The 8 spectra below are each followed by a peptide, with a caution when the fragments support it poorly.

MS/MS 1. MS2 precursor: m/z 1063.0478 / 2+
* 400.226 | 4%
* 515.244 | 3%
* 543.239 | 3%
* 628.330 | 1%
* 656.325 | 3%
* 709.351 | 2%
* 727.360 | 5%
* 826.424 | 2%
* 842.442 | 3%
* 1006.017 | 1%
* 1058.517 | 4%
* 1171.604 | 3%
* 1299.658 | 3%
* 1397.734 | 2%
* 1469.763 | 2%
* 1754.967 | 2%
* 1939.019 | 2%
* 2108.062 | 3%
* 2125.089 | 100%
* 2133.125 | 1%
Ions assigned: y3 +PQR = 400.226, y7 = 842.442, y9 +TD = 1058.517, y10 +I = 1171.604, y11 +Q = 1299.658, y13 +AV = 1469.763, y18 = 1939.019, b6 = 543.239, b7 +L = 656.325, b8 +A = 727.360, b9 +V = 826.424, b8-H2O = 709.351, a6 = 515.244, a7 = 628.330, prec = 2125.089
Proposed peptides:
#1 DAGEGLLAVQITDQEGKPQR (0.90)
Modifications: none; Error: -0.0 ppm; Matched intensity: 94%; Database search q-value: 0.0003; Stretches of unproven order: D1-A2, G3-L6, T12-D13, Q14-K17, P18-R20

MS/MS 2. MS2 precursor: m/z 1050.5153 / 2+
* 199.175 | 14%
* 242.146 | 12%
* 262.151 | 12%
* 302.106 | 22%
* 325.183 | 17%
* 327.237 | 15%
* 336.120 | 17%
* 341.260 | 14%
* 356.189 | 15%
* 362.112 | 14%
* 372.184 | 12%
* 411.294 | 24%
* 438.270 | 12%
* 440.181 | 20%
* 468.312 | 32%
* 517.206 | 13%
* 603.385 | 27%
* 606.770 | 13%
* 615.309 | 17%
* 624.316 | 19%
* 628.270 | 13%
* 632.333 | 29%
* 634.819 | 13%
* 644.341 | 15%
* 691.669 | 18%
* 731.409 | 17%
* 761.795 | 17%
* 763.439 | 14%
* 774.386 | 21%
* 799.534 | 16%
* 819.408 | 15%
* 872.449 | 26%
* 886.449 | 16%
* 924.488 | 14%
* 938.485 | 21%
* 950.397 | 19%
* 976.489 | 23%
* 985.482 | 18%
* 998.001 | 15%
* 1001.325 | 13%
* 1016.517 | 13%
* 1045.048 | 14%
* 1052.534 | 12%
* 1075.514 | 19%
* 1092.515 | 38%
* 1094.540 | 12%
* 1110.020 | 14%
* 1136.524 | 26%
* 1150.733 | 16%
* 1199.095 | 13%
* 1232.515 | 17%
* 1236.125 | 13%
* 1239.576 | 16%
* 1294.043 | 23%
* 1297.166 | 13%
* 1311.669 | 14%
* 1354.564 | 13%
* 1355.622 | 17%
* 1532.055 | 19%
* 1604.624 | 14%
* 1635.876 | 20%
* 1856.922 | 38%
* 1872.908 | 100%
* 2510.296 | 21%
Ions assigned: y5 = 632.333, y6 +V = 731.409, y9 +NC(+57.02)S = 1092.515, y10 +F = 1239.576, b4 = 411.294, b5 +G = 468.312, y5-NH3 = 615.309, a2 = 199.175
Proposed peptides:
#1 LLLAGYDDFNC(+57.02)SVWDALK (0.90)
Modifications: carbamidomethylation on C11; Error: +6.0 ppm; Matched intensity: 15%; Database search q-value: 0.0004; Stretches of unproven order: L1-A4, Y6-D8, N10-S12, W14-K18

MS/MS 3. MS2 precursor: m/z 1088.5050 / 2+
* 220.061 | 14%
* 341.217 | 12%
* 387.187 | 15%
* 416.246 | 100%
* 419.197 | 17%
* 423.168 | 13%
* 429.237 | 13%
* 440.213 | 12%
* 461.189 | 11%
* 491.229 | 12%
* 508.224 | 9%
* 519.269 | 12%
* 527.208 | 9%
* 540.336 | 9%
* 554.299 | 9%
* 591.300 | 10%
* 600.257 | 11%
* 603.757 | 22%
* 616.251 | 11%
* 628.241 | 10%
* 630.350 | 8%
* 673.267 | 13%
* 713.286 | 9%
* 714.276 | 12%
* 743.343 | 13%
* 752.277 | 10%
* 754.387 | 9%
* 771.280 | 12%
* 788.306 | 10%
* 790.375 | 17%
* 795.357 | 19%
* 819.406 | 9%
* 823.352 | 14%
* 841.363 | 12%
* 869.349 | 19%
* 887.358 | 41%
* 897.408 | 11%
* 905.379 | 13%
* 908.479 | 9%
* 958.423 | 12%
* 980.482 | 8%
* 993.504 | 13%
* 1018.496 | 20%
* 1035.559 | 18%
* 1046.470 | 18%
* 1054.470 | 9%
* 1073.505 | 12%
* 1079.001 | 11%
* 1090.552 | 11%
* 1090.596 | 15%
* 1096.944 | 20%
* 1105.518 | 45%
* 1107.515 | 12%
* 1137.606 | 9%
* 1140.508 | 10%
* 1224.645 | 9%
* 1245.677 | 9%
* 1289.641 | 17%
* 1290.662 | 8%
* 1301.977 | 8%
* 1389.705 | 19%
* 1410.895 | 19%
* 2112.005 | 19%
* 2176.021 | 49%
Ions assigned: y4 = 416.246, y6 +DV = 630.350, y7 +C(+57.02) = 790.375, y9 +DI = 1018.496, y10 +S = 1105.518, y12 +AL = 1289.641, b7 = 788.306, b8 +V = 887.358, b8-H2O = 869.349, b11-H2O = 1140.508, int ALSD = 387.187, int LSDI = 429.237
Proposed peptides:
#1 M(+15.99)SSFGDFVALSDIC(+57.02)DVPTAK (0.90)
Modifications: oxidation on M1 and carbamidomethylation on C14; Error: +4.2 ppm; Matched intensity: 32%; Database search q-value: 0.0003; Stretches of unproven order: M1-F7, A9-L10, D12-I13, D15-V16, P17-K20

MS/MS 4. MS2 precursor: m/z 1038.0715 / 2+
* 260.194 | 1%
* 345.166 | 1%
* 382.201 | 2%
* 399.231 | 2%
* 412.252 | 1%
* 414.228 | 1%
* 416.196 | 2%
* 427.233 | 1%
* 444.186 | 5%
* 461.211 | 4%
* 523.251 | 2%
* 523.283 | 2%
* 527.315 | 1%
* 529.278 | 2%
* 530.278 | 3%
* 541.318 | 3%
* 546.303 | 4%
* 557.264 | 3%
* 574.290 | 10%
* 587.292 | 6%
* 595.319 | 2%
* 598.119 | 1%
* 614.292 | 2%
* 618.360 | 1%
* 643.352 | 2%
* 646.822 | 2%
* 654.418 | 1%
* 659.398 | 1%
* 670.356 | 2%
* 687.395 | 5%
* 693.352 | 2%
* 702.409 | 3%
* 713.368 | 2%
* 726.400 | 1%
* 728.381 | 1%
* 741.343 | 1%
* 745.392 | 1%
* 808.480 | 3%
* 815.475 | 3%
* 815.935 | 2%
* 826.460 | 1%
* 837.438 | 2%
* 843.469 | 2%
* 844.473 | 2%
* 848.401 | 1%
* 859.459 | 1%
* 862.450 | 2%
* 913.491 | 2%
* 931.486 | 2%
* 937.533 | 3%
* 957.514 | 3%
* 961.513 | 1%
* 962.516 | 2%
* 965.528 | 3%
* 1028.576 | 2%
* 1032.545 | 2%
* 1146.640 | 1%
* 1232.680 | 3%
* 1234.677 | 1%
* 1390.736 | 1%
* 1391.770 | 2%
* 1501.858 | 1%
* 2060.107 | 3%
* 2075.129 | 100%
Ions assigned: y7 = 702.409, y8 +C(+57.02) = 862.450, y9 +V = 961.513, y10 +A = 1032.545, y12 +SL = 1232.680, y15 +LGV = 1501.858, b5 = 461.211, b6 +I = 574.290, b7 +L = 687.395, b9 +GV = 843.469, b5-NH3 = 444.186, b6-NH3 = 557.264, b7-NH3 = 670.356, b8-H2O = 726.400, b9-NH3 = 826.460, b10-NH3 = 913.491, a6 = 546.303, a9 = 815.475, prec = 2075.129
Proposed peptides:
#1 FGANAILGVSLAVC(+57.02)KAGAVEK (0.90)
Modifications: carbamidomethylation on C14; Error: +1.9 ppm; Matched intensity: 64%; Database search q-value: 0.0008; Stretches of unproven order: F1-A5, G8-V9, S10-L11, K15-K21

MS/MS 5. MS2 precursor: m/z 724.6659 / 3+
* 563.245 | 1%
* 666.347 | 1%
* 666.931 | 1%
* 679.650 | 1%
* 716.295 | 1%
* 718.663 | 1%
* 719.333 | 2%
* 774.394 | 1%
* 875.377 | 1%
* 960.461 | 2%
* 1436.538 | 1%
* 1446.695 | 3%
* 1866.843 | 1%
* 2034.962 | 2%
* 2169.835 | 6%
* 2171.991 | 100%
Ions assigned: y11 2+ = 666.347, y12 +D = 1446.695, y16 2+ = 960.461, y17 +D = 2034.962, b16 = 1866.843, prec-H2O 3+ = 718.663, prec = 2171.991
Proposed peptides:
#1 HDKTEDDADREAQLLEMR (0.90)
Modifications: none; Error: -7.1 ppm; Matched intensity: 87%; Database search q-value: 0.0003; Stretches of unproven order: K3-D6, A8-E16, M17-R18

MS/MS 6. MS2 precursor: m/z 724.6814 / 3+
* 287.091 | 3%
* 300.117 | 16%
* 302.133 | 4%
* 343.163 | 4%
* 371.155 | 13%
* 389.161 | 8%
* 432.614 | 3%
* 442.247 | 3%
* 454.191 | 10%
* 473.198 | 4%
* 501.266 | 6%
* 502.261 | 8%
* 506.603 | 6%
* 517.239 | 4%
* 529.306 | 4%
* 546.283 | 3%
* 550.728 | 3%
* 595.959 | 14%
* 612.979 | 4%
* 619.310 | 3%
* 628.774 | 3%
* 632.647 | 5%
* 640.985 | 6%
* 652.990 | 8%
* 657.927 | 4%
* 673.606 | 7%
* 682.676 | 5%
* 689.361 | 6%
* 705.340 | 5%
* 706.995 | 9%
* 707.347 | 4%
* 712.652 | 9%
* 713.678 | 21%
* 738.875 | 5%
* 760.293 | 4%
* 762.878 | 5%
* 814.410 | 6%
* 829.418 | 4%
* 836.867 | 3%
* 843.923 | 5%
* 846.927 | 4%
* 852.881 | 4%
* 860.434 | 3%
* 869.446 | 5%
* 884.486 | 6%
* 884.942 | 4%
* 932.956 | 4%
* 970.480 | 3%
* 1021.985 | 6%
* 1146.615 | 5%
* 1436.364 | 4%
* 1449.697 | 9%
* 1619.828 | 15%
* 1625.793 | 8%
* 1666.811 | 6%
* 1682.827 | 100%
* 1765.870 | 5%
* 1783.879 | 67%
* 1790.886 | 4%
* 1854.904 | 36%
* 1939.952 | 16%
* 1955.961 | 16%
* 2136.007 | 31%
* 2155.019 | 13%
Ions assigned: y4 = 501.266, y8 2+ = 442.247, y12 2+ = 689.361, y13 2+ +M(+15.99) = 762.878, y14 +T = 1625.793, y15 +G = 1682.827, y16 +T = 1783.879, y17 +A = 1854.904, y18 +T = 1955.961, y19 2+ +S = 1021.985, b4 = 389.161, y16-H2O = 1765.870, b3-H2O = 300.117, b4-H2O = 371.155
Proposed peptides:
#1 ESTATGTM(+15.99)PHPYPALTPEQK (0.99)
Modifications: oxidation on M8; Error: +0.9 ppm; Matched intensity: 47%; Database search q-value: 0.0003; Stretches of unproven order: P9-Y12, P13-T16, P17-K20

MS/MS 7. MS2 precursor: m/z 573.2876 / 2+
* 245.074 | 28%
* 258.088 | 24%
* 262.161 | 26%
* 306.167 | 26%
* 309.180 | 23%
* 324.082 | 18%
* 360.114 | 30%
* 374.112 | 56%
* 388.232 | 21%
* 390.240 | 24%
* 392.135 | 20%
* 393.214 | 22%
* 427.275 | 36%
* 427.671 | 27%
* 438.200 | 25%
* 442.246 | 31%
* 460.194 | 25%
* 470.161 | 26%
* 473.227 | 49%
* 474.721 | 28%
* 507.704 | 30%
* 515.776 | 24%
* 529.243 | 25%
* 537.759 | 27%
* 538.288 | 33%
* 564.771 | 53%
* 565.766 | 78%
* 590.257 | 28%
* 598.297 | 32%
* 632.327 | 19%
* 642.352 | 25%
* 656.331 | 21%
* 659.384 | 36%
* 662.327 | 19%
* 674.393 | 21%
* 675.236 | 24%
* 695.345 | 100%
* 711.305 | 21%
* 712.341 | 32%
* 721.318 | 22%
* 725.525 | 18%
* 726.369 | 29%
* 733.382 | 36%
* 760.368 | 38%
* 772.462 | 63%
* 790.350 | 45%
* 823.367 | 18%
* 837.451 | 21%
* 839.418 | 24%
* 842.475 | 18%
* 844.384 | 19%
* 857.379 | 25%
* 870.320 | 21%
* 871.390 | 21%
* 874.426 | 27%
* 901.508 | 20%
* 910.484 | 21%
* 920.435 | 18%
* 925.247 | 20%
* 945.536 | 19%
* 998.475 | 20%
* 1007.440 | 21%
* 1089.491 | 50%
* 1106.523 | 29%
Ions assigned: y5 = 659.384, y6 +I = 772.462, y7 +E = 901.508, y8 2+ +E = 515.776, b2 +DE = 245.074, b3 +E = 374.112, y5-NH3 = 642.352, y7-H2O 2+ = 442.246, prec-NH3 2+ = 564.771
Proposed peptides:
#1 DEEIDQLKR (0.50)
#2 anything else (0.50)

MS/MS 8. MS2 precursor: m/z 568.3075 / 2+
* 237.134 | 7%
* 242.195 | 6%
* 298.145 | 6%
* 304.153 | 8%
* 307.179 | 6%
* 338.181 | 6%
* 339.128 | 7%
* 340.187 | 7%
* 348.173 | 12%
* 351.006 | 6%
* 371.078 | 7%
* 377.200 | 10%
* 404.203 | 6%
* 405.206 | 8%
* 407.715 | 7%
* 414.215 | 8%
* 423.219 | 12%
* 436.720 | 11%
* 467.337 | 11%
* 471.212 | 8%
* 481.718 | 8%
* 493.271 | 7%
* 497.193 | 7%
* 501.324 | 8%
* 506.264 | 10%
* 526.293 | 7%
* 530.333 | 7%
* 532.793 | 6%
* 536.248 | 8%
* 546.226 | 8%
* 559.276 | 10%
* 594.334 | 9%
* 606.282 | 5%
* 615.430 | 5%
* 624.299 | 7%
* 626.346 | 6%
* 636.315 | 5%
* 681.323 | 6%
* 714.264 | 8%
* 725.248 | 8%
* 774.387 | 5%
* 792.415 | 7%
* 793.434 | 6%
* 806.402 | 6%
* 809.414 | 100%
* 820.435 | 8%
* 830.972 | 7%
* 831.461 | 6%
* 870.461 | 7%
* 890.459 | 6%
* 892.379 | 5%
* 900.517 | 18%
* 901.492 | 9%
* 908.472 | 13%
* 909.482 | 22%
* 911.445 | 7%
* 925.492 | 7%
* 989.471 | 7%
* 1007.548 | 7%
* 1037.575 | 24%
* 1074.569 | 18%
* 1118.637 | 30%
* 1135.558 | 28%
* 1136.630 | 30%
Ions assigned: y4 = 526.293, y7 +GPE = 809.414, y7 2+ = 405.206, y8 +V = 908.472, y9 +V = 1007.548, y10 2+ +G = 532.793, y8-H2O = 890.459, int PEL = 340.187, int PELHE = 606.282
Proposed peptides:
#1 AGVVGPELHEK (0.85)
#2 anything else (0.15)
Modifications: none; Error: -2.5 ppm; Matched intensity: 23%; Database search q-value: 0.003; Stretches of unproven order: G5-E7, L8-K11

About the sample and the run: Species: Mus musculus. The proteins underwent trypsin digestion. The instrument in this experiment was timsTOF Pro. These are deconvoluted peaks, so an ion of higher charge, the precursor included, can appear at its 1+ m/z.